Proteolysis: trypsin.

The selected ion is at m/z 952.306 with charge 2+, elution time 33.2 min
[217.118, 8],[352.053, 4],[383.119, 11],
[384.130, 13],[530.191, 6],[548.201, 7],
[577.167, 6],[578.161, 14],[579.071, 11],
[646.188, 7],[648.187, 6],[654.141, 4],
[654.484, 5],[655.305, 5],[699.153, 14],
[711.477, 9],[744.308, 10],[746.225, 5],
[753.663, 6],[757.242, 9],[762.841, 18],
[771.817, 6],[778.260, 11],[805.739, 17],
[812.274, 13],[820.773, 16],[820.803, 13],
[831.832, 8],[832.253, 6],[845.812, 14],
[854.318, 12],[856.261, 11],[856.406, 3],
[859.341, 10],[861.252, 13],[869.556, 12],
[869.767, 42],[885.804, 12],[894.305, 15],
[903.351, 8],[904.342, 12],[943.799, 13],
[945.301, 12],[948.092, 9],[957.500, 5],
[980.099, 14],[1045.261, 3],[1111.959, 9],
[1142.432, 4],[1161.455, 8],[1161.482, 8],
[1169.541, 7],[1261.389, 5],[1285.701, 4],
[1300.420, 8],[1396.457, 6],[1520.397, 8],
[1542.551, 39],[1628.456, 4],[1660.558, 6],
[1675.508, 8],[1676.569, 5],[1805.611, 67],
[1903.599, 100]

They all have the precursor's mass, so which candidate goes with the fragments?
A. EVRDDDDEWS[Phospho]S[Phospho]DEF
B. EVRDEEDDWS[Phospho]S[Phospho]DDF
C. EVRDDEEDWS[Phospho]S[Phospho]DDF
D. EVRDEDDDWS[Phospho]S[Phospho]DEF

D

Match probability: 99%
Peak identities: y7 = 1045.261, y12 = 1675.508, b6 = 744.308, b7 = 859.341, b13 2+ = 869.767, y5-H3PO4 = 646.188, y6-H3PO4 = 832.253, y13-H3PO4 = 1676.569, b9-H2O = 1142.432, b11-H3PO4 = 1396.457, b13-H3PO4 2+ = 820.773, b13-NH3 2+ = 861.252, precursor-NH3 2+ = 943.799, precursor = 1903.599